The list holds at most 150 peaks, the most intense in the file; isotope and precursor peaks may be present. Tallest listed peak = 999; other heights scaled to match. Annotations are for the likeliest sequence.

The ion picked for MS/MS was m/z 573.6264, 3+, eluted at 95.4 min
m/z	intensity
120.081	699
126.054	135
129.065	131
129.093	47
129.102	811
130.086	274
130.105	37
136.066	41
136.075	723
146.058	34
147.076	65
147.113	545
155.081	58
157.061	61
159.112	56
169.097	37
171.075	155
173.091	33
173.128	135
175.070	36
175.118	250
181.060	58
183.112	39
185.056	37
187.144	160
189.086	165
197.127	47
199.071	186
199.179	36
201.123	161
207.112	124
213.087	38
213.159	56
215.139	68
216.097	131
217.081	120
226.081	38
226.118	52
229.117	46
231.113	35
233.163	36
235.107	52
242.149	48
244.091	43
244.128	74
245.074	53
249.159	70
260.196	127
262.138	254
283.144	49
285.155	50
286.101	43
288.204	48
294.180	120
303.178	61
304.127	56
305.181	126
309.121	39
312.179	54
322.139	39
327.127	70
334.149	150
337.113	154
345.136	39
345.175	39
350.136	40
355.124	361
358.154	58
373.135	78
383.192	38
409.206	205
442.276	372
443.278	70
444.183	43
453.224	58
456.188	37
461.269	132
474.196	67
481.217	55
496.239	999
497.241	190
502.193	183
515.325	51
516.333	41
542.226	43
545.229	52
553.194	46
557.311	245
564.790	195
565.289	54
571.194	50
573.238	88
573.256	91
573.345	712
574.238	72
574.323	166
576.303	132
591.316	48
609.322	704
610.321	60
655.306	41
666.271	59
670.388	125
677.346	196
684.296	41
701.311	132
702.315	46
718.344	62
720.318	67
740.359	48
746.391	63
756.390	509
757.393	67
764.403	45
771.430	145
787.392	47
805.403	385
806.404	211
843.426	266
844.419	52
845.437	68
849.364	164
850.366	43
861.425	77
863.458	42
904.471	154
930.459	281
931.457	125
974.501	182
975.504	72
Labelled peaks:
| m/z | ion |
|---|---|
| 136.075 | Imm-Y |
| 173.091 | b3^2 |
| 175.118 | y1 |
| 288.204 | y2 |
| 345.175 | b3 |
| 442.276 | y4 |
| 443.278 | y4 isotope |
| 497.241 | y13^3 |
| 557.311 | y5 |
| 670.388 | y6 |
| 720.318 | b6 |
| 771.430 | y7 |
| 849.364 | b7 |
| 850.366 | b7 isotope |
Suggested sequence: KTDPDYEVTIDGPLR, 90%
Mods: none | Elemental formula: C75H119N19O27 | Calculated monoisotopic mass: 1717.8523 Da | From protein: Bifunctional protein RIB2 (RIB2, Q12362) | Protein positions: 65-79 | Observed mass: 1717.857 Da | Order not shown by the fragments: K1-T2, P4-Y6, G12-P13

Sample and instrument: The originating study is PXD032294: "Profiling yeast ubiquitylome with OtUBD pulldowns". Sample origin: Saccharomyces cerevisiae. Sample details: material: whole cell lysate, affinity pulldown eluate; medium: YPD; time: mid-exponential phase. Proteolytic enzyme: trypsin. Mass spectrometer used: Q Exactive.